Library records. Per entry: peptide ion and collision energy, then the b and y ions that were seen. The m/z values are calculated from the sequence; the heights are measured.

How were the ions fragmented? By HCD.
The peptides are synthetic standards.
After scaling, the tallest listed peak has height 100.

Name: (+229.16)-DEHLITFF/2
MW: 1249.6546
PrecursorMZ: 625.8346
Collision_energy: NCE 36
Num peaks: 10
166.086 3 y1
313.155 7 y2
345.197 8 b1
362.695 34 b4 2+
419.237 6 b5 2+
469.761 3 b6 2+
474.240 23 b2
611.299 100 b3
724.383 34 b4
837.467 6 b5

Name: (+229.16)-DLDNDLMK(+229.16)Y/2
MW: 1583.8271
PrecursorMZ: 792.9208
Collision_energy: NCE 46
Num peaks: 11
345.197 66 b1
458.281 12 b2
539.339 16 y2
573.308 48 b3
670.380 9 y3
687.351 14 b4
783.464 8 y4
802.378 100 b5
915.462 14 b6
1012.534 1 y6
1046.503 4 b7

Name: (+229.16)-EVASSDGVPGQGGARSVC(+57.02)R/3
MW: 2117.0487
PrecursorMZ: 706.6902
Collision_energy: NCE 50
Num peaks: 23
168.078 2 y2 2+
175.119 35 y1
335.150 9 y2
339.179 1 y5 2+
359.213 100 b1
431.719 1 y8 2+
434.218 6 y3
458.281 66 b2
521.250 16 y4
524.259 2 y10 2+
529.318 51 b3
572.786 10 y11 2+
616.350 23 b4
650.831 4 y13 2+
703.382 9 b5
748.388 2 y6
818.409 47 b6
862.431 2 y8
875.431 25 b7
880.429 2 y18 2+
974.499 3 b8
990.490 2 y9
1144.564 7 y11